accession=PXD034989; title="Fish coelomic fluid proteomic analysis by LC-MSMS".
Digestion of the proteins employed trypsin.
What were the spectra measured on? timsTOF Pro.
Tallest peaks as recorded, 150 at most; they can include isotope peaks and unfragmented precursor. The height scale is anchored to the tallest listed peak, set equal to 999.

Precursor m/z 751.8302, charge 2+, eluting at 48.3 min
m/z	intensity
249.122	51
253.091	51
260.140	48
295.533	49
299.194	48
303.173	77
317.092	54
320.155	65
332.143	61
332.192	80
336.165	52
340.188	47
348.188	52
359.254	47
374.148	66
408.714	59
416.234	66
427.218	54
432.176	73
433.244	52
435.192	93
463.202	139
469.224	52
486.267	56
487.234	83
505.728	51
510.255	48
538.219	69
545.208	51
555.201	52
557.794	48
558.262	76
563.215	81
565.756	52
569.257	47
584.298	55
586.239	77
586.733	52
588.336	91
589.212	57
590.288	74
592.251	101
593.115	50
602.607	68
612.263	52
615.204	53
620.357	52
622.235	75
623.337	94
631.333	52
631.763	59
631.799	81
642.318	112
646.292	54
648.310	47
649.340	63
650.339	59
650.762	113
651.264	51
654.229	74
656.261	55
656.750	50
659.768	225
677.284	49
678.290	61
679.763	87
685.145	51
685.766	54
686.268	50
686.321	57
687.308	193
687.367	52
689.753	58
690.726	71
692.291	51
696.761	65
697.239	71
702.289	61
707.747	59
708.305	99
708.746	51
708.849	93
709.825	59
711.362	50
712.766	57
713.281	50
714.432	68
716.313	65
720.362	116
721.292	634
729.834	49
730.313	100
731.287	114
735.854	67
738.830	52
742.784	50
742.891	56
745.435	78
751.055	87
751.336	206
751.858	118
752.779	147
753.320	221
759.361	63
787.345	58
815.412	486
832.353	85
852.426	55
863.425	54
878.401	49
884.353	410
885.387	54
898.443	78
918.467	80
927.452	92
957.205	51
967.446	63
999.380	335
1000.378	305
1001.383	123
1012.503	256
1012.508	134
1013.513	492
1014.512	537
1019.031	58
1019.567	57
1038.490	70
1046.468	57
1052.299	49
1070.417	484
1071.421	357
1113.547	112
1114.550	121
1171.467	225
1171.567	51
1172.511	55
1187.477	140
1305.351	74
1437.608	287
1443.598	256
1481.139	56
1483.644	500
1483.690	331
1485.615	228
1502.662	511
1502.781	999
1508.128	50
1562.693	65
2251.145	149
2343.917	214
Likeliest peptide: ALFTADYEEC[Carbamidomethyl]QR, probability 0.99
Formula: C64H95N17O23S | Calculated monoisotopic mass: 1501.6507 Da | Precursor error: -3.3 ppm | Intensity explained: 25% | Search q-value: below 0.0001 | Order taken from the database: Q11-R12
Peak identities:
303.173	y2
332.192	b3
433.244	b4
463.202	y3
486.267	b5-H2O
586.239	y9++
592.251	y4
650.762	y10-H2O++
651.264	y10-H2O++ 13C
659.768	y10++
716.313	y11++
721.292	y5
884.353	y6
999.380	y7
1000.378	y7 13C
1001.383	y7 13C2
1070.417	y8
1071.421	y8 13C
1171.467	y9
1502.662	parent